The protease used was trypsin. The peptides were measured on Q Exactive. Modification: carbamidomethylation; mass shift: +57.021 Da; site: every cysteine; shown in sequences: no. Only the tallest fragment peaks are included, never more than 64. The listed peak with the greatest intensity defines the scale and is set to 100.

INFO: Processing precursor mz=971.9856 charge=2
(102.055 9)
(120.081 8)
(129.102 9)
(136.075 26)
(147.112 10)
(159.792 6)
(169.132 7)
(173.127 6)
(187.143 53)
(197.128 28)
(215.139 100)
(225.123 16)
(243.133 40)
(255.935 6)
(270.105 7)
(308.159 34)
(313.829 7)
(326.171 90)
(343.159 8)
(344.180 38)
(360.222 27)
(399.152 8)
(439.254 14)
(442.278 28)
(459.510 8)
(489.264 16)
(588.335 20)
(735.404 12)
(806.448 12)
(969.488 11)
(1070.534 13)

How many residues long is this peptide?
Peptide length = 17 residues.

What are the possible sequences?
EITIETGETYAFVENVK (confidence 0.99)

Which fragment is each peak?
mz,ion
147.112,y1
360.222,y3
489.264,y4
588.335,y5
735.404,y6
806.448,y7
969.488,y8
1070.534,y9
243.133,b2
344.180,b3
129.102,y1-H2O
225.123,b2-H2O
326.171,b3-H2O
439.254,b4-H2O
102.055,a1
215.139,a2
343.159,int. VEN
120.081,F immonium
136.075,Y immonium

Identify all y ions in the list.
y1, y3, y4, y5, y6, y7, y8 and y9.

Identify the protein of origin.
DUF4878 domain-containing protein (HMPREF9195_01816, A0AA87TED2, Treponema medium), residues 114 to 130.

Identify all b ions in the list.
b2 and b3.

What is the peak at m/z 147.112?
Ion: y1. m/z: 147.112. Corresponds to the last residue (K), charge 1+.